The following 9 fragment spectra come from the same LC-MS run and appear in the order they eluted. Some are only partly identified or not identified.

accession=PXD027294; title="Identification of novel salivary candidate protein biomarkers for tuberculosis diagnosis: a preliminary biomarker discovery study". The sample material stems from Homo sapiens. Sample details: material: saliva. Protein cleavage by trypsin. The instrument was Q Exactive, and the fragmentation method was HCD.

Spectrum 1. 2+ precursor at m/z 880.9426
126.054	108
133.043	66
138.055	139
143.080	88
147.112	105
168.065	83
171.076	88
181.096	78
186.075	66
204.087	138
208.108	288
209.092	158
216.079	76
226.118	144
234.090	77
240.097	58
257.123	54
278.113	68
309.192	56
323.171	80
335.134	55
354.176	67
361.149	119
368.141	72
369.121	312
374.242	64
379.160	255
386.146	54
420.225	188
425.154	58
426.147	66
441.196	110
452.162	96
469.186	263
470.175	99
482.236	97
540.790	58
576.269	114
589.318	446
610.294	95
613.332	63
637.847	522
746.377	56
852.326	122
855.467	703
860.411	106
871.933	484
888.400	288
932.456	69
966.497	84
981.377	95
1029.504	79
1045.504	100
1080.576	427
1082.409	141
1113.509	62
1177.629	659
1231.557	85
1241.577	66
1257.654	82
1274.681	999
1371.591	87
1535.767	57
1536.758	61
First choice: QPC[Carbamidomethyl]TPPPQPQQQQVK (0.99)
Taxon: Homo sapiens
Precursor neutral mass: 1759.871 Da
Residues whose order the peaks leave open: Q1-P2, P7-Q8, P9-Q12, Q13-V14
Peak identities:
126.054	108	?
133.043	66	C(cam) immonium
138.055	139	?
143.080	88	?
147.112	105	y1
168.065	83	?
171.076	88	?
181.096	78	?
186.075	66	?
204.087	138	?
208.108	288	b2-H2O
209.092	158	b2-NH3
216.079	76	?
226.118	144	b2
234.090	77	?
240.097	58	?
257.123	54	int(QQ)
278.113	68	?
309.192	56	?
323.171	80	int(PPQ)
335.134	55	?
354.176	67	int(QPQ)
361.149	119	?
368.141	72	b3-H2O
369.121	312	b3-NH3
374.242	64	y3
379.160	255	?
386.146	54	b3
420.225	188	int(PPPQ)
425.154	58	?
426.147	66	?
441.196	110	?
452.162	96	?
469.186	263	b4-H2O
470.175	99	b4-NH3
482.236	97	int(QPQQ)
540.790	58	y9²⁺
576.269	114	?
589.318	446	y10²⁺
610.294	95	int(PQQQQ)
613.332	63	y5-NH3
637.847	522	y11²⁺
746.377	56	?
852.326	122	?
855.467	703	y7
860.411	106	?
871.933	484	precursor-H2O²⁺
888.400	288	b8-H2O
932.456	69	?
966.497	84	y8-NH3
981.377	95	?
1029.504	79	?
1045.504	100	?
1080.576	427	y9
1082.409	141	?
1113.509	62	b10-H2O
1177.629	659	y10
1231.557	85	?
1241.577	66	b11-H2O
1257.654	82	y11-NH3
1274.681	999	y11
1371.591	87	?
1535.767	57	y13
1536.758	61	y13 isotope

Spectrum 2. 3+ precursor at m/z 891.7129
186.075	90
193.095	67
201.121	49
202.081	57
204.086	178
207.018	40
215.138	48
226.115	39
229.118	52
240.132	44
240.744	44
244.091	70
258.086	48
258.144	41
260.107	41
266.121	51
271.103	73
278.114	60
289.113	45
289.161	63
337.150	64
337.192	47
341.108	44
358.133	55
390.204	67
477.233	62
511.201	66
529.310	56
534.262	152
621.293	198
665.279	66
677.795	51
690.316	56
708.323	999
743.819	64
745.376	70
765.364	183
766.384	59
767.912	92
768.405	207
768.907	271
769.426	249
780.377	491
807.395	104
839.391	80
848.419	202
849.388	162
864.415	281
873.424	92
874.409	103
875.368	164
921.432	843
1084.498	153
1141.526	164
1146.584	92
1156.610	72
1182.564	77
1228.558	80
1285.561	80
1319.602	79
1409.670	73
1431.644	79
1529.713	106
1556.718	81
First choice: GGSSSSSSSGYGVSGGSGSGYGGVSSGSTGGR (0.99)
Taxon: Homo sapiens
Precursor neutral mass: 2672.117 Da
Residues whose order the peaks leave open: G1-S3, S5-S14, G15-S17, G30-R32
Peak identities:
186.075	90	?
193.095	67	?
201.121	49	?
202.081	57	b3
204.086	178	?
207.018	40	?
215.138	48	?
226.115	39	?
229.118	52	?
240.132	44	?
240.744	44	?
244.091	70	?
258.086	48	?
258.144	41	?
260.107	41	?
266.121	51	?
271.103	73	b4-H2O
278.114	60	int(GYG)
289.113	45	b4
289.161	63	y3
337.150	64	?
337.192	47	?
341.108	44	?
358.133	55	b5-H2O
390.204	67	y4
477.233	62	y5
511.201	66	?
529.310	56	?
534.262	152	y6
621.293	198	y7
665.279	66	?
677.795	51	y16-H2O²⁺
690.316	56	y8-H2O
708.323	999	y8
743.819	64	y18²⁺
745.376	70	?
765.364	183	?
766.384	59	?
767.912	92	?
768.405	207	?
768.907	271	?
769.426	249	?
780.377	491	?
807.395	104	y9
839.391	80	?
848.419	202	?
849.388	162	?
864.415	281	y10
873.424	92	?
874.409	103	?
875.368	164	?
921.432	843	y11
1084.498	153	y12
1141.526	164	y13
1146.584	92	?
1156.610	72	?
1182.564	77	?
1228.558	80	y14
1285.561	80	y15
1319.602	79	?
1409.670	73	?
1431.644	79	?
1529.713	106	?
1556.718	81	?

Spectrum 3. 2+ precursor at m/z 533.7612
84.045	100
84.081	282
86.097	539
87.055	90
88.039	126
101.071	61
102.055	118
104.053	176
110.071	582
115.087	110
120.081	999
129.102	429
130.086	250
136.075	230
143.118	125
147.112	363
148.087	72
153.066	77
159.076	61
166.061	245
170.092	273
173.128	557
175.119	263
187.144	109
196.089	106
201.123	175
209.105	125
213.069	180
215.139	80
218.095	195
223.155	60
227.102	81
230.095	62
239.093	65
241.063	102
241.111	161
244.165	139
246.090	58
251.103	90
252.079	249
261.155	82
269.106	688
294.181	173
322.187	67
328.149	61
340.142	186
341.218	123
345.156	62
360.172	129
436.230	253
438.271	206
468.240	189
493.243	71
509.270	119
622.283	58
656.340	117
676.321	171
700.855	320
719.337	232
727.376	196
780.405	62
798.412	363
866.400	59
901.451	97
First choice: MHAAFGGTFK (0.99)
Taxon: Homo sapiens
Precursor neutral mass: 1065.508 Da
Residues whose order the peaks leave open: G6-T8
Peak identities:
84.045	100	?
84.081	282	K-NH3 immonium
86.097	539	?
87.055	90	?
88.039	126	?
101.071	61	?
102.055	118	?
104.053	176	M immonium
110.071	582	H immonium
115.087	110	?
120.081	999	F immonium
129.102	429	y1-H2O
130.086	250	y1-NH3
136.075	230	?
143.118	125	?
147.112	363	y1
148.087	72	?
153.066	77	?
159.076	61	?
166.061	245	?
170.092	273	?
173.128	557	?
175.119	263	?
187.144	109	?
196.089	106	?
201.123	175	?
209.105	125	?
213.069	180	?
215.139	80	?
218.095	195	?
223.155	60	?
227.102	81	?
230.095	62	?
239.093	65	?
241.063	102	?
241.111	161	a2
244.165	139	?
246.090	58	?
251.103	90	?
252.079	249	?
261.155	82	?
269.106	688	b2
294.181	173	y2
322.187	67	?
328.149	61	?
340.142	186	b3
341.218	123	?
345.156	62	?
360.172	129	?
436.230	253	?
438.271	206	?
468.240	189	y9²⁺
493.243	71	?
509.270	119	y5
622.283	58	?
656.340	117	y6
676.321	171	?
700.855	320	?
719.337	232	?
727.376	196	y7
780.405	62	y8-H2O
798.412	363	y8
866.400	59	?
901.451	97	?

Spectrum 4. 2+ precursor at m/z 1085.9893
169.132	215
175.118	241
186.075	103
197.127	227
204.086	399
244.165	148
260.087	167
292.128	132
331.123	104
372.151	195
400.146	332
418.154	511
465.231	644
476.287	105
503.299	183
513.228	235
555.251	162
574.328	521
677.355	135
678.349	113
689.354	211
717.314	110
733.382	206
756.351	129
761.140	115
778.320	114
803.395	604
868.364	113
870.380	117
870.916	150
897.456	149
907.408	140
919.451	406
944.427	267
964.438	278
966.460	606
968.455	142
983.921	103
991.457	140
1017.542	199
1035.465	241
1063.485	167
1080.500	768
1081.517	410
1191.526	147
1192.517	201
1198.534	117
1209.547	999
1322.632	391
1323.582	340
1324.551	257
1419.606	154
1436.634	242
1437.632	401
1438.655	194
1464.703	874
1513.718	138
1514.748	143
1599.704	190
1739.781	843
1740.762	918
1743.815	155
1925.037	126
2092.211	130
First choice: LSDAGQYLC[Carbamidomethyl]QAGDDSNSNKK (0.90)
Taxon: Homo sapiens
Precursor neutral mass: 2169.964 Da
Residues whose order the peaks leave open: L1-Q6, C9-Q10, S15-N16, S17-K20
Peak identities:
169.132	215	?
175.118	241	?
186.075	103	?
197.127	227	?
204.086	399	?
244.165	148	?
260.087	167	?
292.128	132	?
331.123	104	?
372.151	195	?
400.146	332	?
418.154	511	?
465.231	644	?
476.287	105	y4
503.299	183	?
513.228	235	?
555.251	162	b6-NH3
574.328	521	?
677.355	135	y6
678.349	113	?
689.354	211	?
717.314	110	b7-H2O
733.382	206	?
756.351	129	?
761.140	115	?
778.320	114	?
803.395	604	?
868.364	113	?
870.380	117	?
870.916	150	?
897.456	149	?
907.408	140	y8
919.451	406	?
944.427	267	?
964.438	278	y9
966.460	606	?
968.455	142	?
983.921	103	?
991.457	140	?
1017.542	199	?
1035.465	241	y10
1063.485	167	?
1080.500	768	?
1081.517	410	?
1191.526	147	?
1192.517	201	?
1198.534	117	?
1209.547	999	?
1322.632	391	?
1323.582	340	y12
1324.551	257	?
1419.606	154	y13-NH3
1436.634	242	y13
1437.632	401	y13 isotope
1438.655	194	?
1464.703	874	?
1513.718	138	?
1514.748	143	?
1599.704	190	y14
1739.781	843	?
1740.762	918	?
1743.815	155	?
1925.037	126	?
2092.211	130	?

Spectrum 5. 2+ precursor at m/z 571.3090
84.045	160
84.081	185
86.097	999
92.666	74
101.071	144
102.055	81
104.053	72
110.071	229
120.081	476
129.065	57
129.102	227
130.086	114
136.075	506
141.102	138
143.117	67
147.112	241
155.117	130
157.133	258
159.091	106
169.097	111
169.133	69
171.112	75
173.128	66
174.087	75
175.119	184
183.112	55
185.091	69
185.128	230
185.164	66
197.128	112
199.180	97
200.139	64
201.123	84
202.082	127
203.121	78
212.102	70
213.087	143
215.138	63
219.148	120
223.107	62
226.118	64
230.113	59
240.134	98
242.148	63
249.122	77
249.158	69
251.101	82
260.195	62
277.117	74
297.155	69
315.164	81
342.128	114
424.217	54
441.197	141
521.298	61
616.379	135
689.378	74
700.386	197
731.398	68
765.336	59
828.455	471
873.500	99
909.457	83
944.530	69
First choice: QEAIPDEVIK (0.90)
Taxon: Homo sapiens
Precursor neutral mass: 1140.603 Da
Residues whose order the peaks leave open: Q1-I4, P5-V8
Peak identities:
84.045	160	E-H2O immonium
84.081	185	K-NH3 immonium
86.097	999	L/I immonium
92.666	74	?
101.071	144	a1
102.055	81	E immonium
104.053	72	?
110.071	229	?
120.081	476	?
129.065	57	?
129.102	227	y1-H2O
130.086	114	y1-NH3
136.075	506	?
141.102	138	?
143.117	67	?
147.112	241	y1
155.117	130	?
157.133	258	?
159.091	106	?
169.097	111	?
169.133	69	?
171.112	75	?
173.128	66	?
174.087	75	?
175.119	184	?
183.112	55	?
185.091	69	?
185.128	230	?
185.164	66	?
197.128	112	?
199.180	97	?
200.139	64	?
201.123	84	?
202.082	127	?
203.121	78	?
212.102	70	?
213.087	143	?
215.138	63	?
219.148	120	?
223.107	62	?
226.118	64	?
230.113	59	a2
240.134	98	?
242.148	63	?
249.122	77	?
249.158	69	?
251.101	82	?
260.195	62	y2
277.117	74	?
297.155	69	?
315.164	81	?
342.128	114	int(PDE)
424.217	54	b4-H2O
441.197	141	int(PDEV)
521.298	61	?
616.379	135	?
689.378	74	?
700.386	197	y6
731.398	68	?
765.336	59	b7-H2O
828.455	471	?
873.500	99	?
909.457	83	?
944.530	69	?

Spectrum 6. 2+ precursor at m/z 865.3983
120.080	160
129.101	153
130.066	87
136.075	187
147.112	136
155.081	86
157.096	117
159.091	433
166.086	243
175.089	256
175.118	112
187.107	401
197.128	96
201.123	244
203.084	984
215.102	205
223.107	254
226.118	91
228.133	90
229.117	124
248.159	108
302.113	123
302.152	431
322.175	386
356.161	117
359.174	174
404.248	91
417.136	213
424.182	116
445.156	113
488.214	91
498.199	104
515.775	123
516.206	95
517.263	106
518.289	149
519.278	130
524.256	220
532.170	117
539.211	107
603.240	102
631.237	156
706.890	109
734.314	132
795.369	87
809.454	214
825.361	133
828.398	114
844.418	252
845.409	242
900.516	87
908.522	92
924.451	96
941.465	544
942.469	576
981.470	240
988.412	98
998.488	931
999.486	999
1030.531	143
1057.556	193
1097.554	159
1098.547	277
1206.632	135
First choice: ASLNGADIYSGC[Carbamidomethyl]C[Carbamidomethyl]TLK (0.55)
Precursor neutral mass: 1728.782 Da
Peak identities:
120.080	160	?
129.101	153	y1-H2O
130.066	87	?
136.075	187	Y immonium
147.112	136	y1
155.081	86	?
157.096	117	?
159.091	433	?
166.086	243	?
175.089	256	?
175.118	112	?
187.107	401	?
197.128	96	?
201.123	244	?
203.084	984	?
215.102	205	?
223.107	254	?
226.118	91	?
228.133	90	?
229.117	124	?
248.159	108	?
302.113	123	?
302.152	431	?
322.175	386	?
356.161	117	?
359.174	174	?
404.248	91	?
417.136	213	?
424.182	116	?
445.156	113	?
488.214	91	?
498.199	104	?
515.775	123	?
516.206	95	?
517.263	106	?
518.289	149	?
519.278	130	?
524.256	220	?
532.170	117	?
539.211	107	?
603.240	102	?
631.237	156	?
706.890	109	?
734.314	132	?
795.369	87	?
809.454	214	?
825.361	133	y7
828.398	114	?
844.418	252	?
845.409	242	?
900.516	87	?
908.522	92	?
924.451	96	?
941.465	544	?
942.469	576	?
981.470	240	?
988.412	98	y8
998.488	931	?
999.486	999	?
1030.531	143	?
1057.556	193	?
1097.554	159	?
1098.547	277	?
1206.632	135	?

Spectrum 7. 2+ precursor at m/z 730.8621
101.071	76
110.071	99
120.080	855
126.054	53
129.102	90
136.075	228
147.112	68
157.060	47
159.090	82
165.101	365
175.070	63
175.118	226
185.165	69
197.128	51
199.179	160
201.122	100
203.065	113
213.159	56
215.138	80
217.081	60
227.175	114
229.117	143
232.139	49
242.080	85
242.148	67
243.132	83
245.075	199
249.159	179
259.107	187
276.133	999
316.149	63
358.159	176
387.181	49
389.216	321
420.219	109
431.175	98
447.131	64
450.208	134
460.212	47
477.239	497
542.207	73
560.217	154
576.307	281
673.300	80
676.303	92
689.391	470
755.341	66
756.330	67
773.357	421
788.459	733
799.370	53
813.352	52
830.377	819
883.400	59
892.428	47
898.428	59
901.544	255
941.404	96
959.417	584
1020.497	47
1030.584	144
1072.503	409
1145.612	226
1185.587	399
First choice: FQLLEGPPESMGR (0.99)
Taxon: Homo sapiens
Precursor neutral mass: 1459.710 Da
Residues whose order the peaks leave open: F1-Q2, P8-E9, S10-M11
Peak identities:
101.071	76	Q immonium
110.071	99	?
120.080	855	F immonium
126.054	53	?
129.102	90	?
136.075	228	?
147.112	68	?
157.060	47	?
159.090	82	?
165.101	365	?
175.070	63	?
175.118	226	y1
185.165	69	?
197.128	51	?
199.179	160	int(LL-CO)
201.122	100	?
203.065	113	?
213.159	56	?
215.138	80	int(LE-CO)
217.081	60	int(ES)
227.175	114	int(LL)
229.117	143	?
232.139	49	y2
242.080	85	?
242.148	67	int(QL)
243.132	83	int(LE)
245.075	199	?
249.159	179	?
259.107	187	b2-NH3
276.133	999	b2
316.149	63	?
358.159	176	?
387.181	49	y7²⁺
389.216	321	b3
420.219	109	?
431.175	98	?
447.131	64	?
450.208	134	y4
460.212	47	?
477.239	497	?
542.207	73	?
560.217	154	?
576.307	281	?
673.300	80	?
676.303	92	y6
689.391	470	?
755.341	66	y7-H2O
756.330	67	y7-NH3
773.357	421	y7
788.459	733	?
799.370	53	?
813.352	52	y8-NH3
830.377	819	y8
883.400	59	?
892.428	47	?
898.428	59	?
901.544	255	?
941.404	96	y9-H2O
959.417	584	y9
1020.497	47	?
1030.584	144	?
1072.503	409	y10
1145.612	226	?
1185.587	399	y11
Probably mixed in: SDIDEIVLVGGSTR/2 at m/z 730.88, with 203.065 b2 | 316.149 b3 | 420.219 y4 | 431.175 b4 | 477.239 y5 | 560.217 b5 | 576.307 y6 | 673.300 b6 | 689.391 y7 | 788.459 y8 | 901.544 y9 | 1030.584 y10 | 1145.612 y11

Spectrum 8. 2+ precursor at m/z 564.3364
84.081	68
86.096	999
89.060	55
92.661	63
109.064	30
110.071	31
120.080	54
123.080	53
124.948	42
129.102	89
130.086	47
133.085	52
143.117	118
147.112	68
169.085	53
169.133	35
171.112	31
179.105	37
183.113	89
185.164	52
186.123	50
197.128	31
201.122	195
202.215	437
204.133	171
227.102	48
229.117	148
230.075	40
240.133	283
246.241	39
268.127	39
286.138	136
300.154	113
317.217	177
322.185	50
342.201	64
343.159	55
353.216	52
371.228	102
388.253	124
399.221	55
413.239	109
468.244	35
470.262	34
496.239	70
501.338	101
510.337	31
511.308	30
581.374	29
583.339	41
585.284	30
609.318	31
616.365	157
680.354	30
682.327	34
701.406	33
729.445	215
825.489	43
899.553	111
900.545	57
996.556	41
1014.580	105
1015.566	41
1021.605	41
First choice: unidentified
Precursor neutral mass: 1126.658 Da

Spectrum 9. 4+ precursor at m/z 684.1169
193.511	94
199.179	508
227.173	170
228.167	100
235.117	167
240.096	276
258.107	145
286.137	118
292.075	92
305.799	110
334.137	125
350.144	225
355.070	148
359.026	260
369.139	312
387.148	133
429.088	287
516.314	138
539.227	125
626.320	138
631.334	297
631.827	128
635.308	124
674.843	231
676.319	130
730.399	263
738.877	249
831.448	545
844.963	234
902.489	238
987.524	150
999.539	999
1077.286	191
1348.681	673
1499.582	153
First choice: LLEQEFADVIVKPHDPATVDEVLR (0.90)
Taxon: Homo sapiens
Precursor neutral mass: 2732.438 Da
Residues whose order the peaks leave open: E3-F6, A7-V9, I10-V11, H14-D15, E21-R24
Peak identities:
193.511	94	?
199.179	508	a2
227.173	170	b2
228.167	100	int(VK)
235.117	167	int(PH)
240.096	276	int(EQ-H2O)
258.107	145	int(EQ)
286.137	118	int(ADV)
292.075	92	?
305.799	110	?
334.137	125	int(FAD)
350.144	225	int(PHD)
355.070	148	?
359.026	260	?
369.139	312	int(EQE-H2O)
387.148	133	int(EQE)
429.088	287	?
516.314	138	y4
539.227	125	?
626.320	138	y11²⁺
631.334	297	y5
631.827	128	?
635.308	124	?
674.843	231	y12²⁺
676.319	130	?
730.399	263	y6
738.877	249	y13²⁺
831.448	545	y7
844.963	234	y15²⁺
902.489	238	y8
987.524	150	y18²⁺
999.539	999	y9
1077.286	191	?
1348.681	673	y12
1499.582	153	?